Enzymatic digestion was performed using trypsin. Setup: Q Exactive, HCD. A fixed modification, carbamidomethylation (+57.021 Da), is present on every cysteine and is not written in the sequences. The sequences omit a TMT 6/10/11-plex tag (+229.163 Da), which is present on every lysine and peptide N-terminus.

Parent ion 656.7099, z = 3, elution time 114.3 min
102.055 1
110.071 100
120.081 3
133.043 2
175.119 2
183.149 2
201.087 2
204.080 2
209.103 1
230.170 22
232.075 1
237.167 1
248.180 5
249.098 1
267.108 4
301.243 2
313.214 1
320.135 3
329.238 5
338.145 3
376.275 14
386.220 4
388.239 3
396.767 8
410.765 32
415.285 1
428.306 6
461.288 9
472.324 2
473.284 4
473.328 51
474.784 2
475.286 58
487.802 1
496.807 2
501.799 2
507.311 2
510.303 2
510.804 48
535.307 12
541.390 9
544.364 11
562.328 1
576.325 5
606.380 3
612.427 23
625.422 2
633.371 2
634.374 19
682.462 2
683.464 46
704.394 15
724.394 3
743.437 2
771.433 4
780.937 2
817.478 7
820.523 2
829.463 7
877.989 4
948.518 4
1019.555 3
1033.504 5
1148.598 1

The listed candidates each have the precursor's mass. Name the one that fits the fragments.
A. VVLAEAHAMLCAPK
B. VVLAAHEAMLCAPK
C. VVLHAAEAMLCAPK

B = VVLAAHEAMLCAPK. Matched b and y ions per candidate: 15 for A, 19 for B and 17 for C.

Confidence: 0.99
Fragment annotation:
376.28: y1 +K
473.33: y2 +P
237.17: y2(2+)
544.36: y3 +A
704.39: y4 +C
817.48: y5 +L
948.52: y6 +M
1019.56: y7 +A
1148.60: y8 +E
329.24: b1 +V
428.31: b2 +V
541.39: b3 +L
612.43: b4 +A
683.46: b5 +A
820.52: b6 +H
410.77: b6(2+)
475.29: b7(2+) +E
510.80: b8(2+) +A
576.33: b9(2+) +M
501.80: b8-H2O(2+)
301.24: a1
201.09: int EA
204.08: int CA-CO
209.10: int AH
232.08: int CA
249.10: int HE-H2O
267.11: int HE
320.14: int AHE-H2O
338.15: int AHE
102.06: immonium E
110.07: immonium H
133.04: immonium C(cam)
230.17: intact tag